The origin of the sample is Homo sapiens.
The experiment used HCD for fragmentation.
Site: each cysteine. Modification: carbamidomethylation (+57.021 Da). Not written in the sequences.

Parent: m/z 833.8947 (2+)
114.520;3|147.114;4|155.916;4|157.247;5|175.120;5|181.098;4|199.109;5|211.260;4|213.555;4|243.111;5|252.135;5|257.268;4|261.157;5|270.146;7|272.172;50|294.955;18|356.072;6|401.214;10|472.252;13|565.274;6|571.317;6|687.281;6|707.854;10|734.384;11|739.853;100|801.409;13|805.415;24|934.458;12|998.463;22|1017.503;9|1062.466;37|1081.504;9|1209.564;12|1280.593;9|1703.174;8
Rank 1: TSPTAQM[Oxidation]EAYVAEPR, secure
Formula: C70H111N19O26S
Theoretical neutral mass: 1665.7668 Da
Intensity explained: 66%
Backbone bonds with an ion: 12 of 14
From protein: NHS-like protein 2 (NHSL2, Q5HYW2)
Protein positions: 1016-1030
Neutral mass: 1665.775 Da
Order not shown by the fragments: T1-S2, P3-T4
Peaks accounted for: 175.120 y1 +R, 272.172 y2 +P, 401.214 y3 +E, 472.252 y4 +A, 571.317 y5 +V, 734.384 y6 +Y, 805.415 y7 +A, 934.458 y8 +E, 1081.504 y9 +M[Oxidation], 1209.564 y10 +Q, 1280.593 y11 +A, 739.853 y13^2 +PT, 1017.503 y9-CH4SO, 707.854 y13-CH4SO^2, 181.098 internal PT-H2O, 199.109 internal PT, 252.135 internal PTA-H2O, 270.146 internal PTA